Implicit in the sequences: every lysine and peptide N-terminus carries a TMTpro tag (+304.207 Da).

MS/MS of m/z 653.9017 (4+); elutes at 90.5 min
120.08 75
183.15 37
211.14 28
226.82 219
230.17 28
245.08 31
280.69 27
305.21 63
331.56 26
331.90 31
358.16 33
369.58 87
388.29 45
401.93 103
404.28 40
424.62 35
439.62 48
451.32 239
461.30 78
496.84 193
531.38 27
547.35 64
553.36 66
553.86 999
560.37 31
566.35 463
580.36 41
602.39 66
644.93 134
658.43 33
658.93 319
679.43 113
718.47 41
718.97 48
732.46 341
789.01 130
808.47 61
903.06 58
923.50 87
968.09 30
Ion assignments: 451.32 = y1 +K | 566.35 = y2 +D | 679.43 = y3 +I | 808.47 = y4 +E | 923.50 = y5 +D | 404.28 = b1 +V | 461.30 = b2 +G | 560.37 = b3 +V | 496.84 = b4^2 +K | 553.86 = b5^2 +N | 602.39 = b6^2 +P | 658.93 = b7^2 +L | 732.46 = b8^2 +F | 789.01 = b9^2 +L | 903.06 = b11^2 +LD | 183.15 = internal-PL-CO | 211.14 = internal-PL | 245.08 = internal-DE | 358.16 = internal-LDE | 547.35 = internal-KN | 120.08 = imm. F | 305.21 = intact tag
Best hit: VGVKNPLFLLDEIDK
Posterior probability: 0.99
Formula: C103[13C]21H205N21[15N]6O32
Monoisotopic mass: 2611.5771 Da
Stretches of unproven order: none

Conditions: The digesting enzyme was trypsin. The peptides were measured on Orbitrap Fusion Lumos.